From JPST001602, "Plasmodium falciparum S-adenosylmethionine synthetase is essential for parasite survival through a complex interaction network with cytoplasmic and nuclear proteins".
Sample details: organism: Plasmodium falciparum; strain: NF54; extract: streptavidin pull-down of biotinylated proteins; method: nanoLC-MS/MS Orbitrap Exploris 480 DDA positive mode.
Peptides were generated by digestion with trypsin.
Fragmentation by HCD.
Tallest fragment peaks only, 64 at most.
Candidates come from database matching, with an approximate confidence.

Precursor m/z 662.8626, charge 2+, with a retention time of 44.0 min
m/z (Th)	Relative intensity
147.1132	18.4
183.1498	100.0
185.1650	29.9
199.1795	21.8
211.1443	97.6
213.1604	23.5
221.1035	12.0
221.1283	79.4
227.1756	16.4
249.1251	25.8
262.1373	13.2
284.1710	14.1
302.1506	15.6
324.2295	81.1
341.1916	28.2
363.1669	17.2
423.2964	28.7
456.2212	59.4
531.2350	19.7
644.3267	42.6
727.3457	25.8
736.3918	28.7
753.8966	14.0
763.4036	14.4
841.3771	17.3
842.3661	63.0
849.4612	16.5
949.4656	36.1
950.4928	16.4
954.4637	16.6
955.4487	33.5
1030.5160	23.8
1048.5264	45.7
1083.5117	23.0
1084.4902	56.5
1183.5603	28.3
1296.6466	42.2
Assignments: 147.1132 (y(1)) | 221.1283 (a(2)) | 249.1251 (b(2)) | 262.1373 (y(2)) | 363.1669 (b(3)) | 736.3918 (b(6)) | 849.4612 (y(7)) | 950.4928 (b(8))
Leading candidate: TFNLLFDVIDK (prob. 99%)
Modified residues: none; Elemental formula: C63H97N13O18; Calculated monoisotopic mass: 1323.7075 Da; Mass error: +2.4 ppm